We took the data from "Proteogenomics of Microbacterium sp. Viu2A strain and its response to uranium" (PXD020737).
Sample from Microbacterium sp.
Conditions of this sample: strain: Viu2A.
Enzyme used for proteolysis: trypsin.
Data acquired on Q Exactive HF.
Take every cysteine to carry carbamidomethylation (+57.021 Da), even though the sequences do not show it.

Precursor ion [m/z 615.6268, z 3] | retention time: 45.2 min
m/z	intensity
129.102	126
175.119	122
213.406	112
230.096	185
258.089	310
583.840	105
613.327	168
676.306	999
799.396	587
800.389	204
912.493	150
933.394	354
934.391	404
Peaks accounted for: 676.306 y6; 933.394 y8; 613.327 b6; 799.396 b8; 912.493 b9; 129.102 y1-18; 230.096 PC-28 internal; 258.089 PC internal; 934.391 y8 isotope
Interpretation: KAENGLADIPCPNCGTK
Probability: 90%
Lower-ranked matches: n/a
Calculated monoisotopic mass: 1843.8557 Da; Precursor error: +1.6 ppm; Residues whose order the peaks leave open: K1-L6, A7-D8, P10-C11, P12-K17